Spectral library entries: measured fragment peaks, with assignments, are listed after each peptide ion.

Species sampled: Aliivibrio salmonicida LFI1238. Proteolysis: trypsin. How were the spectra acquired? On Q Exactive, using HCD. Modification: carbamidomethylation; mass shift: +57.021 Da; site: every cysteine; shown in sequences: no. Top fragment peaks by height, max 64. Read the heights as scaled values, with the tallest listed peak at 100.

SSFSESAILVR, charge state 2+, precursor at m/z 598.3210
84.045 5 imm. E-H2O
84.081 8
86.097 37 imm. L/I
88.040 2
101.071 3
102.055 8 imm. E
110.072 5
120.081 100 imm. F
129.066 4
129.102 8
130.086 2
136.076 4
141.102 2
147.076 10 a2
147.113 4
157.061 2 b2-H2O
157.133 2 int AI-CO
158.092 2 y1-NH3
162.091 2
175.071 11 b2
175.087 1
175.119 15 y1
185.129 2 int AI
185.165 4 int LV-CO
186.124 1
187.144 2
189.087 2 int SE-CO
197.128 2
199.071 3 int SE-H2O
199.181 4 int IL-CO
201.124 2
207.113 12 int SF-CO
213.087 1
213.160 2 int LV
215.139 2
217.082 4 int SE
217.097 5 int SF-H2O
227.175 3 int IL
230.113 2
231.098 2
235.108 8 int SF
257.160 2 y2-NH3
272.160 2 int SAI
274.187 5 y2
284.087 2
286.103 2 int SES-H2O
286.119 1
302.098 2
304.114 1 int SES
304.129 13 b3-H2O
322.140 2 b3
346.139 2
369.177 1
370.244 2 y3-NH3
387.271 8 y3
391.160 2 b4-H2O
419.225 2
500.355 8 y4
571.393 8 y5
658.424 22 y6
679.376 1
787.467 12 y7
874.498 19 y8
1021.567 3 y9
Posterior probability: 0.99

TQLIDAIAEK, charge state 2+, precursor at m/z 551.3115
84.045 19 imm. E-H2O
84.081 18 imm. K-NH3
86.097 75 imm. L/I
87.056 3
101.071 11 imm. Q
102.055 11 imm. E
104.053 8
110.072 8
115.087 11
119.082 90
120.081 11
129.066 4
129.102 21 y1-H2O
130.086 8 y1-NH3
136.076 5
143.081 18
143.118 3
147.113 16 y1
157.133 3 int AI-CO
169.134 3
175.119 9
177.102 4
178.050 4
183.149 3
185.128 5 int AI
186.087 6
187.108 3
193.097 5
195.076 35
197.128 5
199.180 5 int LI-CO
201.087 5 int AE
202.119 8 a2
203.121 9
212.103 13 b2-H2O
213.087 5 b2-NH3
214.155 3
215.139 6
217.137 4
227.175 3 int LI
229.118 4 int ID
230.113 100 b2
240.134 4
258.144 6 y2-H2O
272.124 9
276.155 7 y2
288.203 3
300.155 16 int IDA
342.203 5 int LID
343.197 16 b3
347.192 24 y3
371.192 8 int DAIA
385.244 4
413.239 13 int LIDA
460.276 5 y4
484.276 4
491.782 5 y9-H2O(2+)
514.298 6
519.771 4
524.330 5
531.314 10 y5
646.340 18 y6
759.424 15 y7
872.508 17 y8
Posterior probability: 0.99

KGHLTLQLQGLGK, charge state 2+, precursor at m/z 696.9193
101.071 17 imm. Q
101.108 5 a1
110.072 77 imm. H
120.081 9
129.102 82 y1-H2O
130.086 26 y1-NH3
136.076 7
138.066 6
143.118 16 int GL-CO
147.113 29 y1
167.093 8 int GH-CO
169.097 5 b2-NH3
171.113 11 int GL
175.119 9
178.061 6
186.087 5 int QG
186.124 39 b2
187.108 10 y2-NH3
195.088 29 int GH
197.128 5 int LT-H2O
204.134 100 y2
215.139 7 int LT
221.140 7
223.155 15 int HL-CO
242.150 12 int LQ
251.150 39 int HL
299.172 8 int LQG
299.208 6 y3-H2O
305.172 19 b3-H2O
308.172 19 int GHL
317.218 14 y3
323.183 27 b3
374.240 55 y4
389.733 8 b7(2+)
408.272 13 a4
418.255 6 b4-H2O
436.267 27 b4
484.288 7
485.271 12 y5-NH3
502.300 13 y5
519.304 5 b5-H2O
537.315 7 b5
538.812 13 b10(2+)
595.356 13 b11(2+)
604.361 26 y11(2+)
615.383 11 y6
615.855 6
632.873 14 y12(2+)
650.403 11 b6
687.915 18 p-H2O(2+)
688.413 25 p-NH3(2+)
726.417 6 y7-NH3
743.441 11 y7
778.457 12 b7
793.883 9
856.527 16 y8
891.544 12 b8
957.573 50 y9
1019.598 10 b9
1070.656 22 y10
1076.618 10 b10
1189.709 12 b11
1246.723 5 b12
1265.735 6
Posterior probability: 0.99